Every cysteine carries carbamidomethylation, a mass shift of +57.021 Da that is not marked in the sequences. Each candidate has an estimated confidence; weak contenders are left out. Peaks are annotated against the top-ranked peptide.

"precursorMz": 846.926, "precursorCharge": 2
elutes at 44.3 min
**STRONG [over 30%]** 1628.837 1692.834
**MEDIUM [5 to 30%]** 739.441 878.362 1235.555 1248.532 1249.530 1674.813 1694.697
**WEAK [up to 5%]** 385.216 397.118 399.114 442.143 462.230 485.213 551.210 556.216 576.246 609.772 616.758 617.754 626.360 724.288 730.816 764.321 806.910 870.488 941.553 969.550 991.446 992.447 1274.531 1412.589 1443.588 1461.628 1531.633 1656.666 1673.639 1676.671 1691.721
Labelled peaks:
ion	m/z
y4	462.230
y6	724.288
b3	385.216
b5	626.360
b6	739.441
b7	870.488
b8	969.550
a8	941.553
parent	1692.834
Match: RIDQLIMVM[Oxidation]DSNNK - 0.90
Monoisotopic mass: 1691.8335 Da | Cleavages seen: 6 of 13 | From protein: DBH-like monooxygenase protein 2 homolog (LOC113120504, A0A6P6RLI1) | Residues: 518-531 | Neutral mass: 1691.837 Da | Order not shown by the fragments: R1-D3, Q4-L5, M9-D10, S11-K14

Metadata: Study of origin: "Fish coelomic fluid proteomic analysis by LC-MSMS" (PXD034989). Proteins were proteolysed with trypsin. Instrument for these spectra: timsTOF Pro.